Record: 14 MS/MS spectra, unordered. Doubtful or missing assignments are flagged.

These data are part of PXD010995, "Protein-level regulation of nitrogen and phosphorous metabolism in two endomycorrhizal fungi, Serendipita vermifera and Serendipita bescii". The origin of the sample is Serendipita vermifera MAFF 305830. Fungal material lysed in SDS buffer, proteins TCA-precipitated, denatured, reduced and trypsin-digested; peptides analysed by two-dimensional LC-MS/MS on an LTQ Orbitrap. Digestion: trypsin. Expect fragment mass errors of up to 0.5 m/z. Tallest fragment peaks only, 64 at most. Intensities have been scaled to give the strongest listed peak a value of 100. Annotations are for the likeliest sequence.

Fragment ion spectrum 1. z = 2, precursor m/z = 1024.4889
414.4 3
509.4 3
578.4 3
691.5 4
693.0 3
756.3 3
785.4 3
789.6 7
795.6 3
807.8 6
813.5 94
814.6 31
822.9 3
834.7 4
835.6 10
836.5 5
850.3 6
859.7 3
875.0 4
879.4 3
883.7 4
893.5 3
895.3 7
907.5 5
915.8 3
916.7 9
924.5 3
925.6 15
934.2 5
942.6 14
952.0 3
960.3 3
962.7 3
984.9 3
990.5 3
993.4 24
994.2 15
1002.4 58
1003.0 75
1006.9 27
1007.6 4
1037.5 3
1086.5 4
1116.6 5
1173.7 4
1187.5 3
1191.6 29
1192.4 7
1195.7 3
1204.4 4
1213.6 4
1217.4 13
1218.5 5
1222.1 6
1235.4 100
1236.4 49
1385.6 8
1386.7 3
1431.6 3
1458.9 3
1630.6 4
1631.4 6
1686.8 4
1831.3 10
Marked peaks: -
Peptide candidates: not identified

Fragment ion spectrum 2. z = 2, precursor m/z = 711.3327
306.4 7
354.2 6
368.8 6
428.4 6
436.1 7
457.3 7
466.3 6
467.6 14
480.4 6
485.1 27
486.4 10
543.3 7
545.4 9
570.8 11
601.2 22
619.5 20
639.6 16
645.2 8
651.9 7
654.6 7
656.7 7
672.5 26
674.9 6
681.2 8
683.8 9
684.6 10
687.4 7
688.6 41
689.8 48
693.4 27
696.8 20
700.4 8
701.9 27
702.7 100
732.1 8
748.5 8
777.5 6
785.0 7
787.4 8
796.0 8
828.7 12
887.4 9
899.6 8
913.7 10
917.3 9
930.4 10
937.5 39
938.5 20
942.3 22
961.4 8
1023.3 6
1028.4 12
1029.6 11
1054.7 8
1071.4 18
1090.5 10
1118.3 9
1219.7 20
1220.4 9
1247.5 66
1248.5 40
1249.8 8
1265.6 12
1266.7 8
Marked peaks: y8 (937.5) | b3 (485.1) | b10 (1247.5) | y9-NH3 (1071.4) | a3 (457.3) | a9 (1090.5) | precursor-H2O++ (702.7) | y8 isotope (938.5) | b10 isotope (1248.5)
Peptide candidates:
- FWEAQVTSFER with a sodium ion in place of a proton (+21.982 Da); the site is not settled - 85%
- anything else - 15%
Species: Serendipita vermifera

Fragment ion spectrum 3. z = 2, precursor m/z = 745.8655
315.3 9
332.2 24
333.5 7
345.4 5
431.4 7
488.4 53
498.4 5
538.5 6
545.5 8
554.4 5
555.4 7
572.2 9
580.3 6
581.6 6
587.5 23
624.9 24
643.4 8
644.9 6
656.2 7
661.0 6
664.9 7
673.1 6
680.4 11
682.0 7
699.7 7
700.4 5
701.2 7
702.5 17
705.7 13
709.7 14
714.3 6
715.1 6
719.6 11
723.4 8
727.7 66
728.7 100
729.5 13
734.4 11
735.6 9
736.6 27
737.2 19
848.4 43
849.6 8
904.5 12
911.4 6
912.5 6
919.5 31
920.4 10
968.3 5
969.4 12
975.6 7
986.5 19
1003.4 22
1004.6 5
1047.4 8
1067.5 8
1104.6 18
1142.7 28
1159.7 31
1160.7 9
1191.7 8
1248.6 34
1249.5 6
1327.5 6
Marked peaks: y3 (332.2) | y4 (431.4) | y5 (488.4) | y7 (734.4) | y8 (848.4) | y9 (919.5) | y10 (1047.4) | y11 (1104.6) | y12 (1191.7) | y13 (1248.6) | y13++ (624.9) | y14++ (682.0) | b6 (572.2) | b7 (643.4) | b9 (904.5) | b10 (1003.4) | b12 (1159.7) | b6-H2O (554.4) | b6-NH3 (555.4) | b10-NH3 (986.5) | b14-NH3 (1327.5) | a10 (975.6) | y6 or y12-H2O++ (587.5) | y8 isotope (849.6) | y9 isotope (920.4) | b12 isotope (1160.7) | y13 isotope (1249.5)
Peptide candidates:
- [Carbamidomethyl]-ANGSGQANFVGVNAK - 80%
- anything else - 20%

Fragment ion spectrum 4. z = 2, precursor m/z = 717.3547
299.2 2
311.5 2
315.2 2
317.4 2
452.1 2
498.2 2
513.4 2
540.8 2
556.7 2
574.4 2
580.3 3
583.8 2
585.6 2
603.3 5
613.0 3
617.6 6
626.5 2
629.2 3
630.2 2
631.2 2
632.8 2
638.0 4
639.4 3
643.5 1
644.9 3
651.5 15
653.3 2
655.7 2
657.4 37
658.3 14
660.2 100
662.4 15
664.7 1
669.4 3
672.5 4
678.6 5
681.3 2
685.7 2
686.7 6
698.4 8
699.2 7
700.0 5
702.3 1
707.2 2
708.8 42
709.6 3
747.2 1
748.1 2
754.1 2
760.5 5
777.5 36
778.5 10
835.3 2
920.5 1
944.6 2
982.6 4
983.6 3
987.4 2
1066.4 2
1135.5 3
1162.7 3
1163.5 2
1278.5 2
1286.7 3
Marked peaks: -
Peptide candidates: no peptide assigned

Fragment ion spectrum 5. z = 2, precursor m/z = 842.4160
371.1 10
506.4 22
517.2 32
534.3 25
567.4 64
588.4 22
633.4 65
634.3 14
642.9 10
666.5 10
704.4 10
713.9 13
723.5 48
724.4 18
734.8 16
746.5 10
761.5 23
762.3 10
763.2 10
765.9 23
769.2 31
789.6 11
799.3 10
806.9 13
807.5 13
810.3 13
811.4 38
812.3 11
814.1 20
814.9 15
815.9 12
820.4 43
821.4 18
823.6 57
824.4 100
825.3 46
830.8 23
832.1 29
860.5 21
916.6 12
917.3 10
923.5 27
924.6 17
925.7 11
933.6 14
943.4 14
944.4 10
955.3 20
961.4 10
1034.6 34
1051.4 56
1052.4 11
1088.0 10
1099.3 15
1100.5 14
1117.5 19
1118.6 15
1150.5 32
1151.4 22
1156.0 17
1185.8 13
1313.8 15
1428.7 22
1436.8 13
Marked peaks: y5 (567.4) | y6 (666.5) | y7 (723.5) | y8 (824.4) | y9 (923.5) | y12 (1313.8) | y13 (1428.7) | b3 (371.1) | b4 (534.3) | b5 (633.4) | b6 (761.5) | b7 (860.5) | b8 (961.4) | b10 (1117.5) | b13 (1436.8) | y8-NH3 (807.5) | y10-NH3 (1034.6) | a4 (506.4) | b5 isotope (634.3) | y7 isotope (724.4) | b6 isotope (762.3) | y8 isotope (825.3) | y9 isotope (924.6) | b10 isotope (1118.6)
Peptide candidates:
- [Carbamidomethyl]-TPDYVQVTGVGDFTK - 85%
- anything else - 15%
Formula: C75H114N18O26; Mass error: +1.4 ppm; Species: Serendipita vermifera

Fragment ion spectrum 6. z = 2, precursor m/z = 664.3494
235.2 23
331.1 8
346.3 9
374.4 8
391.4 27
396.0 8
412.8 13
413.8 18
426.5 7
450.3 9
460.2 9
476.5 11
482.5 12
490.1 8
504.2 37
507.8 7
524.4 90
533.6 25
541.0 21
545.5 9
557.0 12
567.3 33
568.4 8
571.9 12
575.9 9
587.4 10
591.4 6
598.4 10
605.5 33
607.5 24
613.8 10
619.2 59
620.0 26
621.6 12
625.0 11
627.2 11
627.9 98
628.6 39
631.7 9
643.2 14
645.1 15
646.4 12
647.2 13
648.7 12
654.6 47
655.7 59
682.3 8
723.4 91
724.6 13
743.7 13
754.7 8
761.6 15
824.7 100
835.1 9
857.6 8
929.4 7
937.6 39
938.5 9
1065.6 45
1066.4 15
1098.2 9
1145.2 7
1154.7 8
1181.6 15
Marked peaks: y5 (567.3) | y7 (723.4) | y8 (824.7) | y8++ (412.8) | y9 (937.6) | y10 (1065.6) | y10++ (533.6) | b3 (391.4) | b4 (504.2) | b5 (605.5) | b7 (761.6) | b11 (1181.6) | b3-NH3 (374.4) | b5-H2O (587.4) | a2 (235.2) | precursor-H2O++ (655.7) | y5 isotope (568.4) | y7 isotope (724.6) | y9 isotope (938.5) | y10 isotope (1066.4)
Peptide candidates:
- YVQITGVGDFTK - 99%
Formula: C61H94N14O19; Mass error: +1.7 ppm; Species: Serendipita vermifera

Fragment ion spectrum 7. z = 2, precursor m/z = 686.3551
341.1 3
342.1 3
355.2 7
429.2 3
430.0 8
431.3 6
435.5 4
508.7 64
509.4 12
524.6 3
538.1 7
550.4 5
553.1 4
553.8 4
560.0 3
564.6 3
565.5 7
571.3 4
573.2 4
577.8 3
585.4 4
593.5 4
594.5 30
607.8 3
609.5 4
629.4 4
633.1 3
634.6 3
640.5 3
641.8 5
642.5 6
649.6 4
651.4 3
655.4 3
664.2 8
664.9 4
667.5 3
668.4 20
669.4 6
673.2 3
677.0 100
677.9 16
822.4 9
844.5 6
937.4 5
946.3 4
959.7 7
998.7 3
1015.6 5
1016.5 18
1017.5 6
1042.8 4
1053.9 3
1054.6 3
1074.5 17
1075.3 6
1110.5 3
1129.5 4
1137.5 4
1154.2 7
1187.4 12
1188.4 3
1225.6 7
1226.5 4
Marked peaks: y8 (822.4) | y9 (937.4) | y10 (1074.5) | y11 (1187.4) | y11++ (594.5) | b6 (651.4) | b12 (1225.6) | precursor-H2O++ (677.0) | y10 isotope (1075.3) | y11 isotope (1188.4) | b12 isotope (1226.5)
Peptide candidates:
- AILDDTTTTVTAK, carrying a sodium ion in place of a proton (+21.982 Da) at an undetermined site - 90%
Species: Serendipita vermifera

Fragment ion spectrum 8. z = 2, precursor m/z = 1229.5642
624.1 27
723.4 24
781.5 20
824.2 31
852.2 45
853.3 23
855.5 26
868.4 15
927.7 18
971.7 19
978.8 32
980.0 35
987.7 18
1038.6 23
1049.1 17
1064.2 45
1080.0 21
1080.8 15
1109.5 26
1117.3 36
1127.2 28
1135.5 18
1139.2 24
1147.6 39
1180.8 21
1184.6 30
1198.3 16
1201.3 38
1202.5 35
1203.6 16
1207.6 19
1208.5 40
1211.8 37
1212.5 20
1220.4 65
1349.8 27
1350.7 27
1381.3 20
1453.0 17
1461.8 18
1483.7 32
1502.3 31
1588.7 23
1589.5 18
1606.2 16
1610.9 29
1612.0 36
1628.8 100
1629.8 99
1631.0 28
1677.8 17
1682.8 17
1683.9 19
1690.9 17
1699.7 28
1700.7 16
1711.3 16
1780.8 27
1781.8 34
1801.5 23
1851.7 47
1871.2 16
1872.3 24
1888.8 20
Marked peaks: -
Peptide candidates: none found

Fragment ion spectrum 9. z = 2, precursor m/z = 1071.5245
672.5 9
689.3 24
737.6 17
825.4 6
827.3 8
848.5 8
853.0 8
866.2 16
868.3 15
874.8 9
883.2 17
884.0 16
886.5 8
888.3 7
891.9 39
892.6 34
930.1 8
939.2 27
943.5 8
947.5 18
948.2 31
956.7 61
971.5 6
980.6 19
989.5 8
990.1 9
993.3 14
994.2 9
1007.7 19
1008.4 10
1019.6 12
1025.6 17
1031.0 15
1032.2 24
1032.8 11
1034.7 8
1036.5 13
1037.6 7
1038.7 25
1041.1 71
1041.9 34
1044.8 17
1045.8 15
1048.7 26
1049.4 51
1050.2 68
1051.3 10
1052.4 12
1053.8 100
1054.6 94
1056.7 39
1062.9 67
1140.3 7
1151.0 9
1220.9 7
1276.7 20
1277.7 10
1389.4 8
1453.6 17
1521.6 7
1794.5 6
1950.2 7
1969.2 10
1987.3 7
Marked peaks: -
Peptide candidates: not identified

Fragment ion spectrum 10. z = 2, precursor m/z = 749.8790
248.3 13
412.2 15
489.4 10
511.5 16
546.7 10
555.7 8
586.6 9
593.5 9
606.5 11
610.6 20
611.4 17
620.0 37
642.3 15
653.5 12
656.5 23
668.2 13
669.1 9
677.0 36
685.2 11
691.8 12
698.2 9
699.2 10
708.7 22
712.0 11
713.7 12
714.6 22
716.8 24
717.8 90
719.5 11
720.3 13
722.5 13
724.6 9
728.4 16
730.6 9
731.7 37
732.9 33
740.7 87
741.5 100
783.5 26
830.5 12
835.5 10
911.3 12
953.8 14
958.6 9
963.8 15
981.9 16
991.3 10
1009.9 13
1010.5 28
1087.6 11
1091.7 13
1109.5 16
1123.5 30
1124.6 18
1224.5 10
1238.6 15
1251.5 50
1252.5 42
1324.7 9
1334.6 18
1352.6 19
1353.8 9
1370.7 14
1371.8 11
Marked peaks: y2 (248.3) | y9 (1087.6) | y10 (1238.6) | y10++ (620.0) | b3 (412.2) | b5 (668.2) | b10 (1251.5) | b11 (1352.6) | b8-H2O (991.3) | b11-H2O or y11-NH3 (1334.6) | precursor-H2O++ (740.7) | b10 isotope (1252.5) | b11 isotope (1353.8)
Peptide candidates:
- FLEQQNQVLETK, carrying a sodium ion in place of a proton (+21.982 Da) at an undetermined site - 90%

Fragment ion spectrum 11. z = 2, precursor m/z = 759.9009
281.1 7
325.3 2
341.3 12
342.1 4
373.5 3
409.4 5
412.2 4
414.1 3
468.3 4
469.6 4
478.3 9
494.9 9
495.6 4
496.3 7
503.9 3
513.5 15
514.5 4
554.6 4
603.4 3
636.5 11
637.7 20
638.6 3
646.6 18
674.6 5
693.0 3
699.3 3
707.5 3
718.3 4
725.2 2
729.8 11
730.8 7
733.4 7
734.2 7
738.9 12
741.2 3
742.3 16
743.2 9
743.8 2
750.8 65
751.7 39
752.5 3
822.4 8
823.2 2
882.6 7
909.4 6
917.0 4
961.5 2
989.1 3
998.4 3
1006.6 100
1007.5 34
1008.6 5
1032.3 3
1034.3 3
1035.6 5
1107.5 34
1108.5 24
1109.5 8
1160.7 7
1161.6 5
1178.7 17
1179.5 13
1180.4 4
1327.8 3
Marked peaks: y3 (409.4) | y7 (822.4) | y8 (909.4) | y9 (1006.6) | y9++ (503.9) | y10 (1107.5) | y11 (1178.7) | y12++ (646.6) | b3 (341.3) | b5 (513.5) | b9 (882.6) | y6-H2O (733.4) | y9-H2O++ (494.9) | y11-H2O (1160.7) | b5-NH3 (496.3) | b13-NH3 (1327.8) | y12-H2O++ or y5 (637.7) | precursor-H2O++ (750.8) | b5 isotope (514.5) | y9 isotope (1007.5) | y10 isotope (1108.5) | y11 isotope (1179.5)
Peptide candidates:
- NLLATPSANN[Deamidated]LFSR - 60%
- NLLATPSAN[Deamidated]NLFSR - 25%
- anything else - 15%
Too few site-determining ions to place the modification firmly.
Species: Serendipita vermifera

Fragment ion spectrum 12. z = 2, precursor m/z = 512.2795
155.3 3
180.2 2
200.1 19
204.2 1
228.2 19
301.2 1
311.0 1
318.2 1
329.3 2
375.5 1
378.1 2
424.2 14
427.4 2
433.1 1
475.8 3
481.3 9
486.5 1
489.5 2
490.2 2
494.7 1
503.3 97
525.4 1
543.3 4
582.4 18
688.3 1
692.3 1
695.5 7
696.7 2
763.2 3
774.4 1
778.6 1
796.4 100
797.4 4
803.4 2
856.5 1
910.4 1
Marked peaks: y4 (481.3) | y5 (582.4) | y6 (695.5) | y7 (796.4) | b2 (228.2) | b3 (329.3) | b5 (543.3) | b4-H2O (424.2) | b7-NH3 (803.4) | a2 (200.1) | precursor-H2O++ (503.3) | y6 isotope (696.7) | y7 isotope (797.4)
Peptide candidates:
- [Carbamidomethyl]-GITITYNGK - 65%
- anything else - 35%

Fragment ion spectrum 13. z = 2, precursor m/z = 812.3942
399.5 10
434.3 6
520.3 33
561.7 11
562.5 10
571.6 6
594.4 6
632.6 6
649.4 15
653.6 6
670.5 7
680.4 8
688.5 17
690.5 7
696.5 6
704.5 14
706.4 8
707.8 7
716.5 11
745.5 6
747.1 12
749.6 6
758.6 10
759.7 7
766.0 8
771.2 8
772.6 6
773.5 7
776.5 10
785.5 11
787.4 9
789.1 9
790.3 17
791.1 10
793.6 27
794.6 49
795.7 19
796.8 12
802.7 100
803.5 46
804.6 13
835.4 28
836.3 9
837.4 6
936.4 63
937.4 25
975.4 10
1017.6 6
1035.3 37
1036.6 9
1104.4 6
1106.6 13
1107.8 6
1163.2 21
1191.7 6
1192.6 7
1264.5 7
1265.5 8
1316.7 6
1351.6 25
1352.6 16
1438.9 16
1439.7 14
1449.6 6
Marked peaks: y5 (520.3) | y6 (649.4) | y7 (835.4) | y8 (936.4) | y9 (1035.3) | y10 (1106.6) | y12 (1264.5) | y13 (1351.6) | y14 (1438.9) | b7 (688.5) | b9 (975.4) | b10 (1104.4) | b11 (1191.7) | b14 (1449.6) | y9-H2O (1017.6) | b7-H2O (670.5) | b8-NH3 (772.6) | y7 isotope (836.3) | y8 isotope (937.4) | y13 isotope (1352.6)
Peptide candidates:
- [Carbamidomethyl]-KSSTGAVTWESGSNR - 90%
Formula: C66H106N22O26; Mass error: +5.5 ppm; Species: Serendipita vermifera

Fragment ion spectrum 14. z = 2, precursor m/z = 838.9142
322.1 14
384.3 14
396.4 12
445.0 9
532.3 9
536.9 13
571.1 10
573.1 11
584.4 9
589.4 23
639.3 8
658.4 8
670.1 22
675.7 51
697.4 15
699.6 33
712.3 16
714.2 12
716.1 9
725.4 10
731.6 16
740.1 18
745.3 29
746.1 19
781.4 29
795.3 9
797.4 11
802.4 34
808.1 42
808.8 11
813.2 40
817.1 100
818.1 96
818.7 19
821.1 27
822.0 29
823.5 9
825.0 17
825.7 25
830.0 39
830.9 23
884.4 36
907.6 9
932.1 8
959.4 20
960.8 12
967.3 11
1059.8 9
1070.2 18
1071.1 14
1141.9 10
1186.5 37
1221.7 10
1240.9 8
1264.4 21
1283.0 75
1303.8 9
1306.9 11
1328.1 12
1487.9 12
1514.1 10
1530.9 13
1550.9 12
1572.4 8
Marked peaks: y4 (532.3) | y5 (589.4) | y7 (745.3) | y9 (959.4) | y11 (1186.5) | y12++ (675.7) | y13++ (740.1) | b7-H2O (813.2) | b12-H2O (1264.4) | precursor-H2O++ (830.0)
Peptide candidates:
- TPEYVQITGVGDFTK plus a sodium ion in place of a proton (+21.982 Da), site not determined - 90%
Species: Serendipita vermifera